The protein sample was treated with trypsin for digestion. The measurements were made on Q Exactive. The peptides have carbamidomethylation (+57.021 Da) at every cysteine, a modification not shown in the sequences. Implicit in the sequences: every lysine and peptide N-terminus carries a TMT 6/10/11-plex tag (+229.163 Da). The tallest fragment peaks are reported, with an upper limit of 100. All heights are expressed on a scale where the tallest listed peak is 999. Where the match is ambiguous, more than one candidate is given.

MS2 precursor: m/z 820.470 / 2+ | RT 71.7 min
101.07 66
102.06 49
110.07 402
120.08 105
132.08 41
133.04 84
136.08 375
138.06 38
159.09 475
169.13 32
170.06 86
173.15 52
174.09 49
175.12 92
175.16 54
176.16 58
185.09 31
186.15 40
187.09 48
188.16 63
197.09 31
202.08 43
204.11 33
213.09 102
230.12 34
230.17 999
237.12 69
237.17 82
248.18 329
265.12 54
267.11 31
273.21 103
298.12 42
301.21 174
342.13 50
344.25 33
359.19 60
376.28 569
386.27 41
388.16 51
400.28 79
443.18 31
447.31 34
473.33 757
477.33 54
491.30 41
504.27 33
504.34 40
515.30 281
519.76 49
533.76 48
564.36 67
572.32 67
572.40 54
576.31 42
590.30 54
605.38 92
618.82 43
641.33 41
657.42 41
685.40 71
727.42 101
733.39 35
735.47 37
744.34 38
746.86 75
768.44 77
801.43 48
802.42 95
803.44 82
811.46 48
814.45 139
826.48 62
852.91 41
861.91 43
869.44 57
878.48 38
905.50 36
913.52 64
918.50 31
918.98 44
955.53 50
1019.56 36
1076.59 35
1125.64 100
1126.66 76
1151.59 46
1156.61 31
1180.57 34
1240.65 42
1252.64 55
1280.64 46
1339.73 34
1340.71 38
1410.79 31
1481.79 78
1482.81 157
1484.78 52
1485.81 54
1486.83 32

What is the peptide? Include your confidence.
AVDGIEVYSTK
Confidence in the match: almost certain

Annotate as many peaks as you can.
- intact tag, 230.17
- y1, 376.28
- immonium Y, 136.08
- b3, 515.30
- b1, 301.21
- b6, 814.45
- a1, 273.21
- y4, 727.42
- y8, 1125.64
- b2, 400.28
- b5, 685.40
- b4, 572.32
- y3, 564.36
- b7, 913.52
- y5, 826.48
- y2, 477.33
- y6, 955.53
- immonium E, 102.06
- prec-H2O++, 811.46
- y9, 1240.65
- a5, 657.42
- b8, 1076.59
- y10, 1339.73